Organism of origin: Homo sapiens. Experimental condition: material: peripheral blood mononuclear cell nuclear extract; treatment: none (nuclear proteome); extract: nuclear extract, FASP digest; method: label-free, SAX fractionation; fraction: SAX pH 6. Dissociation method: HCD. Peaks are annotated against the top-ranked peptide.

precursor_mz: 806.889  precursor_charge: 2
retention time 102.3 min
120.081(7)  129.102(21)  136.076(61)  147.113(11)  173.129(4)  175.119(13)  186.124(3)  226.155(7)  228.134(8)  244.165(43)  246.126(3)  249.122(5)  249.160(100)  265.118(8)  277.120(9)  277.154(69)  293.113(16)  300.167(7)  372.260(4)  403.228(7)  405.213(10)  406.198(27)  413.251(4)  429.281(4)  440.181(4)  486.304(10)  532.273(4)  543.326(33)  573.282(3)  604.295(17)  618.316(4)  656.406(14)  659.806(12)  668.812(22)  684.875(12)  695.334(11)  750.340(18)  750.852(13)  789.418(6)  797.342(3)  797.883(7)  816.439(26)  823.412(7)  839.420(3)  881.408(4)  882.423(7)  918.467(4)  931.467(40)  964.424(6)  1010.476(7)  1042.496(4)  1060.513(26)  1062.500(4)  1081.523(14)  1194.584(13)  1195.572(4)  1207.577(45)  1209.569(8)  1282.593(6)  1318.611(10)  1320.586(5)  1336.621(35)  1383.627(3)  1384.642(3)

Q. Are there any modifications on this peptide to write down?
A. Yep: carbamidomethylation on C7.

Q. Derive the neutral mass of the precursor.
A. Evaluating 2 × (m/z − 1.00728) gives 1611.763 Da.

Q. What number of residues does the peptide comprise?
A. Length: 14 residues.

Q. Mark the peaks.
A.
249.160 a2
277.154 b2
136.076 Y immonium
1207.577 y11
244.165 y2
931.467 y9
1336.621 y12
543.326 y6
406.198 b3
816.439 y8
1060.513 y10
668.812 y12^2+
129.102 y1-H2O
750.340 y13^2+
604.295 y11^2+
293.113 int(YE)
656.406 y7
659.806 y12-H2O^2+
147.113 y1
486.304 y5
1318.611 y12-H2O
277.120 int(EF)
265.118 int(YE-CO)
228.134 int(LGG)
226.155 y2-H2O
300.167 int(GGGK)
797.883 precursor-H2O^2+
120.081 F immonium
249.122 int(EF-CO)
429.281 y4
1042.496 y10-H2O
440.181 int(YEF)
372.260 y3
797.342 b6
186.124 int(GK)

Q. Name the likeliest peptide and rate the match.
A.
- LYEFEDC(+57.02)LGGGKPK, 0.99

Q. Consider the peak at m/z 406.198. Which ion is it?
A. m/z 406.198 = b3; the first 3 residues (LYE), charge 1+.

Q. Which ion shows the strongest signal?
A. m/z 249.160 is identified as a2, representing the first 2 residues (LY), charge 1+, minus CO.

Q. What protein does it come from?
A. Ubiquitin-like modifier-activating enzyme ATG7 (ATG7, O95352), residues 400 to 413.